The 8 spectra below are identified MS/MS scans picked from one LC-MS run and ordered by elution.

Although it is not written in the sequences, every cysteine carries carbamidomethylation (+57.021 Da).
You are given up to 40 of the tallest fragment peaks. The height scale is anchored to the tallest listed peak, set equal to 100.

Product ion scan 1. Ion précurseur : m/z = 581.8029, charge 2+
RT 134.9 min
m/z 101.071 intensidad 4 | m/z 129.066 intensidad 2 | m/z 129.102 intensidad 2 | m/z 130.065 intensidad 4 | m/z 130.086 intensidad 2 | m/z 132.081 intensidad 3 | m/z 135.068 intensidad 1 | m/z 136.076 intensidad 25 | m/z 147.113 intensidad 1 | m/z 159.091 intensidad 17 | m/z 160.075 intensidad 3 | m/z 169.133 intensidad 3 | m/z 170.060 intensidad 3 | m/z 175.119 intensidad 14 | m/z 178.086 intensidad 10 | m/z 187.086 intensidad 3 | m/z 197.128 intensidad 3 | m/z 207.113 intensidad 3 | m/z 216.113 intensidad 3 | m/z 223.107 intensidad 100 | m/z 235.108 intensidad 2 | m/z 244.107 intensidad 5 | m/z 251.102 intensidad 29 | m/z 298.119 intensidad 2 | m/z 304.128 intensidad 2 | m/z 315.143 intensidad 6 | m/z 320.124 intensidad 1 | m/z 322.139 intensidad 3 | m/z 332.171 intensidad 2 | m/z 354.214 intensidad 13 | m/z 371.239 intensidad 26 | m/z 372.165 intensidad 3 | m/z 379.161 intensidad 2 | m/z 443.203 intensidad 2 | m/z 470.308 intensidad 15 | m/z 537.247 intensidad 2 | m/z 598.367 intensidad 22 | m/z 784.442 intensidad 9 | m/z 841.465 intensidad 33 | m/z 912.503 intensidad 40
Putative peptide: SYAGWQVPVR, 99%
Fragment assignments:
m/z 175.119: y1
m/z 371.239: y3
m/z 470.308: y4
m/z 598.367: y5
m/z 784.442: y6
m/z 841.465: y7
m/z 912.503: y8
m/z 251.102: b2
m/z 322.139: b3
m/z 379.161: b4
m/z 354.214: y3-NH3
m/z 304.128: b3-H2O
m/z 223.107: a2
m/z 129.066: internal AG
m/z 169.133: internal VP-CO
m/z 197.128: internal VP
m/z 207.113: internal YA-CO
m/z 216.113: internal GW-CO
m/z 235.108: internal YA
m/z 244.107: internal GW
m/z 315.143: internal WQ
m/z 372.165: internal GWQ
m/z 443.203: internal AGWQ
m/z 101.071: immonium Q
m/z 136.076: immonium Y
m/z 159.091: immonium W

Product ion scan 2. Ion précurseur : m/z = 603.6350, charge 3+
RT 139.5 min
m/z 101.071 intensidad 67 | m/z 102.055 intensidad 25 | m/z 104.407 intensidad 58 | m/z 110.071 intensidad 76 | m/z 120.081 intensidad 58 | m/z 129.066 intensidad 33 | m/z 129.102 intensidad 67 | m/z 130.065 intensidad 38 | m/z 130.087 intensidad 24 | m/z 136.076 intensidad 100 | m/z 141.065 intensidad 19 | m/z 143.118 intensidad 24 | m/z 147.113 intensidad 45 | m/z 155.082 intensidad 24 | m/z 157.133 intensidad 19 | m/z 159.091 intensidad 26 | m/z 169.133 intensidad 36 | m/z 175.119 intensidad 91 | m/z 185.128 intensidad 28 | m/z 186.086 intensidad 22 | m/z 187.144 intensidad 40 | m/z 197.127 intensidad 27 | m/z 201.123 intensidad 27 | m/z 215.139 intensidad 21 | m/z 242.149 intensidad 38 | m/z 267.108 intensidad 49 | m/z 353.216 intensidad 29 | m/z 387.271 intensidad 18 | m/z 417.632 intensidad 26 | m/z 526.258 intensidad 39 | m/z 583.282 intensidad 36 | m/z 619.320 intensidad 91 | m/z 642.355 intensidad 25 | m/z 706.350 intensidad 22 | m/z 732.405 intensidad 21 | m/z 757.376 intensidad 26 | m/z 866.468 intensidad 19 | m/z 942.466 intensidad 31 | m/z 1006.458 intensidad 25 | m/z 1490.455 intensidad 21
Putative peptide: HEPALALAGGADGM[+15.9949]DLVR, 90%
Fragment assignments:
m/z 175.119: y1
m/z 387.271: y3
m/z 706.350: y6
m/z 1006.458: y10
m/z 267.108: b2
m/z 619.320: b6
m/z 732.405: b7
m/z 642.355: y6-CH4SO
m/z 942.466: y10-CH4SO
m/z 186.086: internal AGG
m/z 242.149: internal LAG
m/z 353.216: internal PALA
m/z 102.055: immonium E
m/z 110.071: immonium H

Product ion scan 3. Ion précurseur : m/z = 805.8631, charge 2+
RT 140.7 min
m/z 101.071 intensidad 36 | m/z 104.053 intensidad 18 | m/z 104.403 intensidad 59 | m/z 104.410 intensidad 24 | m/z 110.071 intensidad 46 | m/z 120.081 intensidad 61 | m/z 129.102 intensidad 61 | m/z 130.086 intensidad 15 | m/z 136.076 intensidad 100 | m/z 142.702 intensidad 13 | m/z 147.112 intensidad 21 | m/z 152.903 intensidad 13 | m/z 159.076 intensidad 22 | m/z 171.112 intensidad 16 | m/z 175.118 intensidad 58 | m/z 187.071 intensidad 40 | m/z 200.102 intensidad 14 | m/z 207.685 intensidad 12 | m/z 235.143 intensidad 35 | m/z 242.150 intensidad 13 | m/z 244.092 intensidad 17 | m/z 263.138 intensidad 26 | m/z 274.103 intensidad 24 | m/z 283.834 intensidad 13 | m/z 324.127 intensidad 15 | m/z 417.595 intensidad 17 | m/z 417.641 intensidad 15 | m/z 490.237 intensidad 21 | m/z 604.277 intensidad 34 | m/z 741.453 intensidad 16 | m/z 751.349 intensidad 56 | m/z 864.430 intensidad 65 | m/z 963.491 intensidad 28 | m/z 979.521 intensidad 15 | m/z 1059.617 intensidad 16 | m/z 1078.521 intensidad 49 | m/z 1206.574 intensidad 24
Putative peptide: GESMQDVIFNGSGNR, 99%
Fragment assignments:
m/z 175.118: y1
m/z 490.237: y5
m/z 604.277: y6
m/z 751.349: y7
m/z 864.430: y8
m/z 963.491: y9
m/z 1078.521: y10
m/z 1206.574: y11
m/z 187.071: b2
m/z 274.103: b3
m/z 159.076: a2
m/z 244.092: internal QD
m/z 101.071: immonium Q
m/z 104.053: immonium M
m/z 120.081: immonium F

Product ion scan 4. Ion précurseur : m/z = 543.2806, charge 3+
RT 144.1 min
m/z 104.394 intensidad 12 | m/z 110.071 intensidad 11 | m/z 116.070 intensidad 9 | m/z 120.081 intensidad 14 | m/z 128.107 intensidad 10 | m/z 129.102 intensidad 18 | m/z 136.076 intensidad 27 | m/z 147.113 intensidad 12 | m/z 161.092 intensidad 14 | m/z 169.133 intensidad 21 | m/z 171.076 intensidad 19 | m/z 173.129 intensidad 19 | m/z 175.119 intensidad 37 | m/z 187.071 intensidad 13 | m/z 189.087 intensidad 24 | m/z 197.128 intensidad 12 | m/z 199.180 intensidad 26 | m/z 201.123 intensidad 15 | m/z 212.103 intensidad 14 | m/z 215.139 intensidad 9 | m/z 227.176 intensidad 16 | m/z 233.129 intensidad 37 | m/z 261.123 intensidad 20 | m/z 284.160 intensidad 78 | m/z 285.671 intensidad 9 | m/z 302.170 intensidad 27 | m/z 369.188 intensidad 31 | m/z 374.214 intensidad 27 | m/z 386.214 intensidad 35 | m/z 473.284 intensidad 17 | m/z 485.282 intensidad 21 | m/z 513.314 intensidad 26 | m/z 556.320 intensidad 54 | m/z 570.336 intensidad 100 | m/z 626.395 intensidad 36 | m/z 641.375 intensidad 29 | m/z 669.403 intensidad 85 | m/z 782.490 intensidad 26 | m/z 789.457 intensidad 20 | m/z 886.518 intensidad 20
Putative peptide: EGALTEADSLAPVAQR, 90%
Fragment assignments:
m/z 175.119: y1
m/z 374.214: y3
m/z 473.284: y4
m/z 570.336: y5
m/z 285.671: y5^2
m/z 641.375: y6
m/z 187.071: b2
Likely also present: TSLILAVPNR [z=2] - b2 189.087, b3 302.170, y3 386.214, y4 485.282, y5 556.320, y6 669.403, y7 782.490

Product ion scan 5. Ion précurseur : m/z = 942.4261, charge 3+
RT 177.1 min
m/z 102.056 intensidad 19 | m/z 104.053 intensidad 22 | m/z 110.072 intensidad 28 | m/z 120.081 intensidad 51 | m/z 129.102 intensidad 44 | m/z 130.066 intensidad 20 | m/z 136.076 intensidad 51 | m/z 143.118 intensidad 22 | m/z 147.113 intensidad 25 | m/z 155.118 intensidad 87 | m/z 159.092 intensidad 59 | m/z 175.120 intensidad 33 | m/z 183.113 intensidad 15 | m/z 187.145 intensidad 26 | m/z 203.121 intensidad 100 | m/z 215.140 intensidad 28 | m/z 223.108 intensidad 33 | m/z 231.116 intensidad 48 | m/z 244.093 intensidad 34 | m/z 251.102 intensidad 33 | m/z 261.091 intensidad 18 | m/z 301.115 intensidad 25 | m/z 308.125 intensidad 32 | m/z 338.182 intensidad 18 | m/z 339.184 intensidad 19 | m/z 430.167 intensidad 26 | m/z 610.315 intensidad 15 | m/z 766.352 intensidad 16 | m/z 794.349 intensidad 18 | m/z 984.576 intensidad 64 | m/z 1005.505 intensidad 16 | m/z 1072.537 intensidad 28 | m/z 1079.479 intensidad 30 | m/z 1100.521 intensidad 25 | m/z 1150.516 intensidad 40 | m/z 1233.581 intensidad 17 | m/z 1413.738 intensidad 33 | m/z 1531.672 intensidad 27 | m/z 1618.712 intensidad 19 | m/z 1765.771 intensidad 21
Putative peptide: VMENGEWTLFSPSDCPDLHDKYGK, 90%
Fragment assignments:
m/z 147.113: y1
m/z 610.315: y5
m/z 1072.537: y9
m/z 1531.672: y13
m/z 766.352: y13^2
m/z 1618.712: y14
m/z 1765.771: y15
m/z 231.116: b2
m/z 129.102: y1-H2O
m/z 203.121: a2
m/z 301.115: internal ENG
m/z 102.056: immonium E
m/z 104.053: immonium M
m/z 110.072: immonium H
m/z 120.081: immonium F
m/z 136.076: immonium Y
m/z 159.092: immonium W

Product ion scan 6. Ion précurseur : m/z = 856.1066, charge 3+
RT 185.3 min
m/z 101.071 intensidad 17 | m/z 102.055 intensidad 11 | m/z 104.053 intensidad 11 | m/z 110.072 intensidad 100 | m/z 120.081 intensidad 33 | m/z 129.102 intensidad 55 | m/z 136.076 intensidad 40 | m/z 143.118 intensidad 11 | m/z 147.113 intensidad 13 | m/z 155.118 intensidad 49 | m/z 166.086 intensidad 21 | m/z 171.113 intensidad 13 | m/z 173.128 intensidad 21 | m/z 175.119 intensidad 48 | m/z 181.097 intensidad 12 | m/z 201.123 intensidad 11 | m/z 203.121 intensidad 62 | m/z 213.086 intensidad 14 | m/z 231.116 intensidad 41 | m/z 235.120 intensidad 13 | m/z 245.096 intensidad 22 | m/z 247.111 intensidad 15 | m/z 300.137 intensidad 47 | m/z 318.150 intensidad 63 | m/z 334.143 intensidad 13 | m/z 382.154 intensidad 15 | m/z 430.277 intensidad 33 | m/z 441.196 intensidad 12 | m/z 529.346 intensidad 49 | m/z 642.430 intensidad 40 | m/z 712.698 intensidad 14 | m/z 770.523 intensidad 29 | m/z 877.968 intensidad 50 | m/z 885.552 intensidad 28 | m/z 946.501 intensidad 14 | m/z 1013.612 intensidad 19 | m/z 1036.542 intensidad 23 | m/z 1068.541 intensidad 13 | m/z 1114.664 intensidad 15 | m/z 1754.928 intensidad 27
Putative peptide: VMSLPM[+15.9949]HPDLDEATQDKIVAALR, 99%
Fragment assignments:
m/z 175.119: y1
m/z 430.277: y4
m/z 529.346: y5
m/z 642.430: y6
m/z 770.523: y7
m/z 885.552: y8
m/z 1013.612: y9
m/z 1114.664: y10
m/z 1754.928: y16
m/z 877.968: y16^2
m/z 946.501: y17^2
m/z 1068.541: y19^2
m/z 231.116: b2
m/z 318.150: b3
m/z 1036.542: y19-CH4SO^2
m/z 300.137: b3-H2O
m/z 203.121: a2
m/z 143.118: internal VA-CO
m/z 171.113: internal VA
m/z 173.128: internal SL-CO
m/z 201.123: internal SL
m/z 213.086: internal PD
m/z 235.120: internal HP
m/z 245.096: internal PM[+15.9949]
m/z 382.154: internal PM[+15.9949]H
m/z 441.196: internal PDLD
m/z 101.071: immonium Q
m/z 102.055: immonium E
m/z 104.053: immonium M
m/z 110.072: immonium H

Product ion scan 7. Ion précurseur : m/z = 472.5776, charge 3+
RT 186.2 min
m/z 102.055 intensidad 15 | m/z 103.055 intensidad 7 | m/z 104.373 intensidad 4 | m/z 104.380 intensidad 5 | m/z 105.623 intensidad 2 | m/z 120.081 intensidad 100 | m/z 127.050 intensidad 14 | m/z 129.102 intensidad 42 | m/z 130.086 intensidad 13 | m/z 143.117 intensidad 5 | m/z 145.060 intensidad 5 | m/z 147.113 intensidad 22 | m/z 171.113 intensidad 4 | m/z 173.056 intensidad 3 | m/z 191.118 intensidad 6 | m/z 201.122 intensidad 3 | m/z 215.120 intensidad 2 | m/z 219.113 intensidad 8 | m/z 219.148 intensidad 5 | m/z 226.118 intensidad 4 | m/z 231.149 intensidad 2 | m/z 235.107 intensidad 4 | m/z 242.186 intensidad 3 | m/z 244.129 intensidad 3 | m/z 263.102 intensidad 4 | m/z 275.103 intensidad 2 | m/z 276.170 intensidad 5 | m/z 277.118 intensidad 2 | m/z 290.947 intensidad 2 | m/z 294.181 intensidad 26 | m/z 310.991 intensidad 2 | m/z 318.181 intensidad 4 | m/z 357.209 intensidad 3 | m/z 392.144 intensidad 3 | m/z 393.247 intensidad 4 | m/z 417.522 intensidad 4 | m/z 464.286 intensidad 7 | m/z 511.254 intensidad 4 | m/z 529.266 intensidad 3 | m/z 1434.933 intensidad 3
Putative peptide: GDLKDFEFAVFK, 99%
Fragment assignments:
m/z 147.113: y1
m/z 294.181: y2
m/z 393.247: y3
m/z 464.286: y4
m/z 173.056: b2
m/z 529.266: b5
m/z 129.102: y1-H2O
m/z 130.086: y1-NH3
m/z 276.170: y2-H2O
m/z 511.254: b5-H2O
m/z 145.060: a2
m/z 143.117: internal AV-CO
m/z 171.113: internal AV
m/z 191.118: internal FA-CO
m/z 219.113: internal FA
m/z 235.107: internal DF-CO
m/z 242.186: internal LK
m/z 244.129: internal KD
m/z 263.102: internal DF
m/z 277.118: internal FE
m/z 318.181: internal FAV
m/z 392.144: internal DFE
m/z 102.055: immonium E
m/z 120.081: immonium F

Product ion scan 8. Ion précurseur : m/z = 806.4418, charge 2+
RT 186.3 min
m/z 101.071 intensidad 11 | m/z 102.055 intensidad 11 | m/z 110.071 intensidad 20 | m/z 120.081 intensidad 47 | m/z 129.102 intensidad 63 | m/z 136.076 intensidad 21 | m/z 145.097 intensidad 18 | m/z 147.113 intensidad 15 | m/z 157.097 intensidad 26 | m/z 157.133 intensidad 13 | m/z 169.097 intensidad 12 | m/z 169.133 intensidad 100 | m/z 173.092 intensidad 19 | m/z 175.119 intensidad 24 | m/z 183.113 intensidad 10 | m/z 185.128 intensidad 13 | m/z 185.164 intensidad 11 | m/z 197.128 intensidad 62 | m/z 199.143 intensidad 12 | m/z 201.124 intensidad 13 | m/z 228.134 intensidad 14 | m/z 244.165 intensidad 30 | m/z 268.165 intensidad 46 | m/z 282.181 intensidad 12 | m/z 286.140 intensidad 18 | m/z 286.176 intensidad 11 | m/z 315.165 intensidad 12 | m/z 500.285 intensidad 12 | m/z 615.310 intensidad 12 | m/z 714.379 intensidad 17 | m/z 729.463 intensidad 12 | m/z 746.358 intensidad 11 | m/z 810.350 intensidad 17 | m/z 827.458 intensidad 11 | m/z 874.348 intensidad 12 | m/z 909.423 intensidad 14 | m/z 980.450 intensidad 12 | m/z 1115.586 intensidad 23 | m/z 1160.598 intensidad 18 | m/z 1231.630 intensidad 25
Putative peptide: IAPVAGFELVDANAPK, 99%
Fragment assignments:
m/z 147.113: y1
m/z 244.165: y2
m/z 500.285: y5
m/z 615.310: y6
m/z 714.379: y7
m/z 827.458: y8
m/z 1160.598: y11
m/z 1231.630: y12
m/z 185.128: b2
m/z 282.181: b3
m/z 129.102: y1-H2O
m/z 157.133: a2
m/z 228.134: internal VAG
m/z 268.165: internal APV
m/z 286.140: internal VDA
m/z 102.055: immonium E
m/z 120.081: immonium F

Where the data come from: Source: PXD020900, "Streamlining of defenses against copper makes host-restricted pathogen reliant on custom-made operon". Source species: Bordetella bronchiseptica. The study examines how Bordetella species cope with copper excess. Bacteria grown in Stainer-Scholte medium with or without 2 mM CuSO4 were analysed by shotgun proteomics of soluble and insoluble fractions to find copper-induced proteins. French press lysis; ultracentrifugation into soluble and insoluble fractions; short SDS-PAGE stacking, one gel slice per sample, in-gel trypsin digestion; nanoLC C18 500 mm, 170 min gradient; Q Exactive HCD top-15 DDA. Sample conditions: material: cells; medium: Stainer-Scholte medium. The digesting enzyme was trypsin. The mass spectrometer was Q Exactive.